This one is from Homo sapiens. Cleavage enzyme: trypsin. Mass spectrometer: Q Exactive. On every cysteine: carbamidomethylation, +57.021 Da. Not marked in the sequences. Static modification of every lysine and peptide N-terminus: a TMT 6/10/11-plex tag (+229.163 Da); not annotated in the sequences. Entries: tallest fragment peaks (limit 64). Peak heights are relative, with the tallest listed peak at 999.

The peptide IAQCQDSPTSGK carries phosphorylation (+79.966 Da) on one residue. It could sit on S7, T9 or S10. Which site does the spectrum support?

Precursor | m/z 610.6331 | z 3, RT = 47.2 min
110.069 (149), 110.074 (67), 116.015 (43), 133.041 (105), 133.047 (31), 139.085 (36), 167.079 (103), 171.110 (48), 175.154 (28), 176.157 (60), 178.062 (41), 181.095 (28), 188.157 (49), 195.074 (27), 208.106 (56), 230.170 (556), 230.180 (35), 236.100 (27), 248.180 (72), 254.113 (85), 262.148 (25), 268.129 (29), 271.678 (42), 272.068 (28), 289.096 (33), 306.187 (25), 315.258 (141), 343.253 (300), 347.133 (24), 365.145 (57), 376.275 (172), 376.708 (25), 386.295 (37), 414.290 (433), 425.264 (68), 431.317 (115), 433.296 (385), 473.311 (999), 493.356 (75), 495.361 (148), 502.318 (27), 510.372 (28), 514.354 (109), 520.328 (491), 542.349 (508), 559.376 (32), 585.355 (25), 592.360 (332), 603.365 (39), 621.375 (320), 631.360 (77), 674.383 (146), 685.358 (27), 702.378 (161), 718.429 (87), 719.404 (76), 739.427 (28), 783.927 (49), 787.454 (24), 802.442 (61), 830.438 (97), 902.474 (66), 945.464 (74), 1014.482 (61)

Site = S7; peptide = IAQCQDS[Phospho]PTSGK. Compatible with y4 at 621.375 and y5 at 718.429: S7. Not compatible: T9. The ion evidence from y3 at 520.328, y4 at 621.375 and y5 at 718.429 matches a modified S7 and not a modification on S10.

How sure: 99%
Explained peaks:
  133.041 C(cam) immonium
  230.170 tag ion
  289.096 QC internal
  315.258 a1
  343.253 b1
  376.275 y1
  386.295 a2
  414.290 b2
  433.296 y2
  502.318 y3-H2O
  514.354 a3
  520.328 y3
  542.349 b3
  603.365 y4-H2O
  621.375 y4
  674.383 a4
  685.358 b4-NH3
  702.378 b4
  718.429 y5
  787.454 y6-H3PO4
  802.442 a5
  830.438 b5
  902.474 y7-H3PO4
  945.464 b6
  1014.482 b7-H3PO4